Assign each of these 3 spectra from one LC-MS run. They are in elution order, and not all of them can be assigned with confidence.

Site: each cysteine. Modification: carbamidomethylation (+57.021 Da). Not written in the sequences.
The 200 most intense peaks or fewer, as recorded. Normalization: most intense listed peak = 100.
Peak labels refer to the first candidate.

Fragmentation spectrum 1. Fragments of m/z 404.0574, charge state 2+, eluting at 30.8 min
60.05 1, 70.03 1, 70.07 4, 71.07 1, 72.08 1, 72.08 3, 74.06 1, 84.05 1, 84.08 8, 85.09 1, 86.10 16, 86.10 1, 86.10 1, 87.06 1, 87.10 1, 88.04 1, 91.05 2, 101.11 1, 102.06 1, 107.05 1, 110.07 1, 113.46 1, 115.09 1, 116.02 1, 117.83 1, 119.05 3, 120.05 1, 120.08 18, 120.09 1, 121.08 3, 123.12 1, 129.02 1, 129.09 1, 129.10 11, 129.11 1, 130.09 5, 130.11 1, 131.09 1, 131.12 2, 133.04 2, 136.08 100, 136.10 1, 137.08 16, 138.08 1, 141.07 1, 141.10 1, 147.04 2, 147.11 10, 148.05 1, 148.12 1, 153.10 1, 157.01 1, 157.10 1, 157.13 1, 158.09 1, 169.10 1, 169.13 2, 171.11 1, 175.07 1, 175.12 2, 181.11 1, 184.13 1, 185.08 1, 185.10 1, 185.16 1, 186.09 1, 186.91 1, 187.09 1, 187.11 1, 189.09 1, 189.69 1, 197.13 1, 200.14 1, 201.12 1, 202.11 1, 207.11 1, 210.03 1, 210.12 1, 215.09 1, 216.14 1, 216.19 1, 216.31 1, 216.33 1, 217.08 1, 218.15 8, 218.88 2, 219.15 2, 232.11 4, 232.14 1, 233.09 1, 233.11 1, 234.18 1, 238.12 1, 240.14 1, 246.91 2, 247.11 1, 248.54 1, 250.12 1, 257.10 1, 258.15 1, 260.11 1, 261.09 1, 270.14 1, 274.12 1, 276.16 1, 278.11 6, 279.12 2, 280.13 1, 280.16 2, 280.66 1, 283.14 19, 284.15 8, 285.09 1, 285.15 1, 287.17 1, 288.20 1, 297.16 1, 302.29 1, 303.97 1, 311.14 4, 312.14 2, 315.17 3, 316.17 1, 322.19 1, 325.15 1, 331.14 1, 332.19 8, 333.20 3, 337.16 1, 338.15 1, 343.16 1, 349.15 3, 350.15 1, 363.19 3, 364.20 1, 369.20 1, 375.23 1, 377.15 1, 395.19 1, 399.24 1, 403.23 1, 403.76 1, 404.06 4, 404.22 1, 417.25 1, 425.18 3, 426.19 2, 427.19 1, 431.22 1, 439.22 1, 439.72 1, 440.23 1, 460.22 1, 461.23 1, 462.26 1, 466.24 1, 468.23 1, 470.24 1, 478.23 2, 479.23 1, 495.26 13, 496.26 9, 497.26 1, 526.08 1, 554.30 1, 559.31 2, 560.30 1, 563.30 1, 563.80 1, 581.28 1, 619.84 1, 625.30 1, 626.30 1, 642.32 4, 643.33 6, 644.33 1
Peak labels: nothing assigned
Proposed peptides: unassigned

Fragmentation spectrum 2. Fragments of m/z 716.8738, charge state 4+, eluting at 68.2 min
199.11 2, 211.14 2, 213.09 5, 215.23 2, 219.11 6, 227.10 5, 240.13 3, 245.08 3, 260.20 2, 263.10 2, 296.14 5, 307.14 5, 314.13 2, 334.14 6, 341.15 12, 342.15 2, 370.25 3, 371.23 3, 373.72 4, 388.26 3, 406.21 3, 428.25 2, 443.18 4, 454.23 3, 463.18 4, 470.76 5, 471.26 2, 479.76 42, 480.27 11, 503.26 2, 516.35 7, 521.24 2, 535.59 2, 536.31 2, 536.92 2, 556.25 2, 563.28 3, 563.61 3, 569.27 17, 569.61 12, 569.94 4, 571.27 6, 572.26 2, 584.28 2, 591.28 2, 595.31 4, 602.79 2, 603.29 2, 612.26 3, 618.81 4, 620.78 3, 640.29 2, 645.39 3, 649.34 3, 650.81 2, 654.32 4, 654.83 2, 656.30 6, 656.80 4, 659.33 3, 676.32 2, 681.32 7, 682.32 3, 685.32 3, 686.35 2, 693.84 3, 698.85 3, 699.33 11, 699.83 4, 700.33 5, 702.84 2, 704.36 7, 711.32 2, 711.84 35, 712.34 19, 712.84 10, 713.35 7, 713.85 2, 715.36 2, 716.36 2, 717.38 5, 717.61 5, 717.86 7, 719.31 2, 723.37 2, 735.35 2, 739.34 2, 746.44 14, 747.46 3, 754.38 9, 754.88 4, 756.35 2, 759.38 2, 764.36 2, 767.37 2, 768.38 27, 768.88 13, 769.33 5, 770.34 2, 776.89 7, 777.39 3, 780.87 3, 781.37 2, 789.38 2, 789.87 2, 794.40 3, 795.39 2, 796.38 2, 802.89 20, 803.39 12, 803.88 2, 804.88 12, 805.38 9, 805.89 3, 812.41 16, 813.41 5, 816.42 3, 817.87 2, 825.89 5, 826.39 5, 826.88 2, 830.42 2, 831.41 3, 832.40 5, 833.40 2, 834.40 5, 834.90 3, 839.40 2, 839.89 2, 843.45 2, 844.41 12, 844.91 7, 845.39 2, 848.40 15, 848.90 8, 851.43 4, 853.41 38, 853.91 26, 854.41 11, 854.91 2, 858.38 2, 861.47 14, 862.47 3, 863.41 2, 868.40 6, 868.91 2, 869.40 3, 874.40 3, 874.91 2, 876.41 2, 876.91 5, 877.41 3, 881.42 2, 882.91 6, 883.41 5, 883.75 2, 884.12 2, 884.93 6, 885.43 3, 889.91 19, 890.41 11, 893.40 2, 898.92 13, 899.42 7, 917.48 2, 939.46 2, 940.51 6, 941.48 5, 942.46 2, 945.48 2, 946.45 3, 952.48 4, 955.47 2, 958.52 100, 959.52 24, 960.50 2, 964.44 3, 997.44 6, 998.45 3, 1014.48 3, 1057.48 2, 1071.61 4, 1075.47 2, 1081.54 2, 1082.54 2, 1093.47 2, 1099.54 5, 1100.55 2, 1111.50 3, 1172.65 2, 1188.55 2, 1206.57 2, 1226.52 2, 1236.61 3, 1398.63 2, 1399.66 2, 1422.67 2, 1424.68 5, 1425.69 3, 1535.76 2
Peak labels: nothing assigned
Proposed peptides: none found

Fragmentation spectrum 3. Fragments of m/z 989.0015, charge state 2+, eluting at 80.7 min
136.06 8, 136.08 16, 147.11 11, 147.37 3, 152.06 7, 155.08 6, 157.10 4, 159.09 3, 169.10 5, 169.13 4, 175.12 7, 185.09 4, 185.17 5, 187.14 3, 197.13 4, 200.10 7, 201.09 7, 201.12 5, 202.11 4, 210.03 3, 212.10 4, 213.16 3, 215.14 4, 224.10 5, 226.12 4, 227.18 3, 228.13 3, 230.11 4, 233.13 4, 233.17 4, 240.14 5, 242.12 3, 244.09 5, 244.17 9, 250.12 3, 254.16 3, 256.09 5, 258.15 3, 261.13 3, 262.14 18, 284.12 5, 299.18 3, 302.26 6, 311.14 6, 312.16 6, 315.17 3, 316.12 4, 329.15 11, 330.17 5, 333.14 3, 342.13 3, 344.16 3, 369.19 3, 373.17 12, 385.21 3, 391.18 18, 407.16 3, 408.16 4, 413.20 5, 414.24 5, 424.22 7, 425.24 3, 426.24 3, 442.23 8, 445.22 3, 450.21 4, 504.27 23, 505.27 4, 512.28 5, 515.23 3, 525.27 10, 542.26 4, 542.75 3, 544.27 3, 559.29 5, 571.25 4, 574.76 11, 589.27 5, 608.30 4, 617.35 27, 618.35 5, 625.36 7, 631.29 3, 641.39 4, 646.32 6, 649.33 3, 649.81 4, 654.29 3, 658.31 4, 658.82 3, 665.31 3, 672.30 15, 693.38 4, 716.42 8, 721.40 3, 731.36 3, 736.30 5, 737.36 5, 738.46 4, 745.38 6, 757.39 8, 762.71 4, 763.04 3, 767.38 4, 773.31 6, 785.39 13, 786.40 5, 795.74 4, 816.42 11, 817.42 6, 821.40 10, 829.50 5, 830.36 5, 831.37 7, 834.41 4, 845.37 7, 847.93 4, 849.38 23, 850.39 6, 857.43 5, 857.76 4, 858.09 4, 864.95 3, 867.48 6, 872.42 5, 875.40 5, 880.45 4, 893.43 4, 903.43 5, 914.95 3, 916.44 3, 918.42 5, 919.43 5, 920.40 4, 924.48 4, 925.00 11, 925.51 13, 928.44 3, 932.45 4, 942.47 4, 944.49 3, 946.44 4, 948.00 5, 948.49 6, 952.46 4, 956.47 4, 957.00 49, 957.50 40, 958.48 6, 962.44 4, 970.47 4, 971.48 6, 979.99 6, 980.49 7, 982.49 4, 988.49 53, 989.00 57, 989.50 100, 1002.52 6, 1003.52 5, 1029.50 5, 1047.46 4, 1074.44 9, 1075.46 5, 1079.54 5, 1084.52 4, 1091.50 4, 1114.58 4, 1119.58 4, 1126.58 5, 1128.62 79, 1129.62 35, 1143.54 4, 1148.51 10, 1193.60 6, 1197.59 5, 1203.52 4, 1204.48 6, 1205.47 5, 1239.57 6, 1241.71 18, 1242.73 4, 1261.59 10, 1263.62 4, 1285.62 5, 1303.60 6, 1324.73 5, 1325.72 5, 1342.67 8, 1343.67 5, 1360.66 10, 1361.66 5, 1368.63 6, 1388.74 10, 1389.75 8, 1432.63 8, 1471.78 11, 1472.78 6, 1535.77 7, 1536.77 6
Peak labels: nothing assigned
Proposed peptides: unassigned

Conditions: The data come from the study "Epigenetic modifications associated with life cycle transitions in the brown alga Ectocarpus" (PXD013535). The specimen is from Ectocarpus siliculosus. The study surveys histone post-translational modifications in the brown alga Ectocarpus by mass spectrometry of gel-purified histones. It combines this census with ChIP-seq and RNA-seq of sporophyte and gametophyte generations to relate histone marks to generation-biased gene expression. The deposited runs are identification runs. Experimental condition: strain: Ec32; material: histones from isolated nuclei; extract: acid-extracted histones, SDS-PAGE gel band, protease digest. Protease: trypsin. Recorded with HCD fragmentation (instrument: Q Exactive HF-X).